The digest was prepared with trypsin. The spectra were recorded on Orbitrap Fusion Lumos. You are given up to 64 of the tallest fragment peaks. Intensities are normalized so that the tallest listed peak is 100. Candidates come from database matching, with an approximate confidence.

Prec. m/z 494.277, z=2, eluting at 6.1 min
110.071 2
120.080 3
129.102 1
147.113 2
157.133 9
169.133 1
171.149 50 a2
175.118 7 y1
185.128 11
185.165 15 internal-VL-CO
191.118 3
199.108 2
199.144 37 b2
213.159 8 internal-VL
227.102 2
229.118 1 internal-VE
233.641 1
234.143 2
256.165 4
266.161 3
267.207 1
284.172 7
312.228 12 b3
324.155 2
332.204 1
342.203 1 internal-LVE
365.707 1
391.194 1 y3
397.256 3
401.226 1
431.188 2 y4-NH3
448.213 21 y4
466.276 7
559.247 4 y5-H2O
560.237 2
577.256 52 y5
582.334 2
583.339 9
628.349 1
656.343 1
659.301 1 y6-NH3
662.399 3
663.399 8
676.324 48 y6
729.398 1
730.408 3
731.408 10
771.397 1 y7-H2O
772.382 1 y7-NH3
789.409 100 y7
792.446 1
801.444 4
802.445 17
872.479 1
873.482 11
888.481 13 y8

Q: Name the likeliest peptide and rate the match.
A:
#1 VVLVEGSER 99%

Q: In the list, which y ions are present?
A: y1, y3, y4, y5, y6, y7 and y8.

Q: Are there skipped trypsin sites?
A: No, none.

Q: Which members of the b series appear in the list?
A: b2 and b3.